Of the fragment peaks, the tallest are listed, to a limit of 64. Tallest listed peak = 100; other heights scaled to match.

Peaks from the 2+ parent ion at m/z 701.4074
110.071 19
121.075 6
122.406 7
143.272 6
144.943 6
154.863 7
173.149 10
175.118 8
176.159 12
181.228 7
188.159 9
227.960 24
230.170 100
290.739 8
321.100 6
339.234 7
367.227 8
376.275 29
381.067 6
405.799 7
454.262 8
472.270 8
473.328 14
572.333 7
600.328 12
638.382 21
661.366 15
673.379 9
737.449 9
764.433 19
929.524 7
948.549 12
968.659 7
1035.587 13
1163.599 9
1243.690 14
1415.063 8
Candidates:
  [+229.1629]-HSAIVSSDK[+229.1629], high
Molecular formula: C55[13C]8H106N14[15N]2O19 | Calculated monoisotopic mass: 1400.8029 Da | Precursor mass error: -1.9 ppm | Matched intensity: 51% | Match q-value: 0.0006 | Organism: Drosophila melanogaster | Order not shown by the fragments: A3-I4, S6-D8
Assigned peaks: 376.275 -> y_1+ | 764.433 -> y_5+ | 948.549 -> y_7+ | 1035.587 -> y_8+ | 367.227 -> b_1+ | 454.262 -> b_2+ | 638.382 -> b_4+ | 737.449 -> b_5+ | 339.234 -> a_1+ | 110.071 -> Imm-H | 230.170 -> cleaved tag

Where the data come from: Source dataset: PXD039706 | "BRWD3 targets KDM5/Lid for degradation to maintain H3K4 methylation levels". The sample was prepared from Drosophila melanogaster. Recorded for this sample: material: embryos; time: 18-24 h after egg laying; extract: anti-HA immunoprecipitation; mixed conditions: BRWD3-HA IP and Oregon-R control IP, 3 replicates each. Proteolysis: trypsin. The measurements used Orbitrap Fusion as the mass spectrometer and HCD for fragmentation.